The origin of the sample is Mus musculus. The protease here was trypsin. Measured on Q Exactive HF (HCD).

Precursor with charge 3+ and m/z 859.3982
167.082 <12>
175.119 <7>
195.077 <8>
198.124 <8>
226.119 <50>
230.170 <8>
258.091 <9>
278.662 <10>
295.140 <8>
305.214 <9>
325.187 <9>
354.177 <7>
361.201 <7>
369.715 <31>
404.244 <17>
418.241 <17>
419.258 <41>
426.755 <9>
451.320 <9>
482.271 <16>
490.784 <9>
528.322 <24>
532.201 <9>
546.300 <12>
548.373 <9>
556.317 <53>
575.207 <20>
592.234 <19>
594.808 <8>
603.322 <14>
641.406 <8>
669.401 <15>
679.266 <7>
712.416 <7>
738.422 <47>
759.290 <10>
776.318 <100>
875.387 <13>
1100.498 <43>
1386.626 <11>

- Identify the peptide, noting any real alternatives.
    (tmtpro)-NHLS(ph)PQEGGATPQVPSPC(cam)C(cam)R, probability 99%

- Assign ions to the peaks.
  175.119  y1+
592.234  y4+
679.266  y5+
776.318  y6+
875.387  y7+
1100.498  y9+
1386.626  y13+
419.258  b1+
556.317  b2+
278.662  b2++
669.401  b3+
575.207  y4-NH3+
759.290  y6-NH3+
738.422  b4-H3PO4+
369.715  b4-H3PO4++
418.241  b5-H3PO4++
482.271  b6-H3PO4++
528.322  a2+
641.406  a3+
198.124  int. PQ-CO
226.119  int. PQ
258.091  int. PC(cam)
325.187  int. PQV
305.214  whole tag

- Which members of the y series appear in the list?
  y1, y4, y5, y6, y7, y9 and y13.

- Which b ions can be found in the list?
  b1, b2 and b3.

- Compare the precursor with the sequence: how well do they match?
  Calculation gives m/z 859.3951, hence an error of +3.7 ppm.

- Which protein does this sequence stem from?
  Sentrin-specific protease 3 (Senp3, Q9EP97), residues 160 to 179.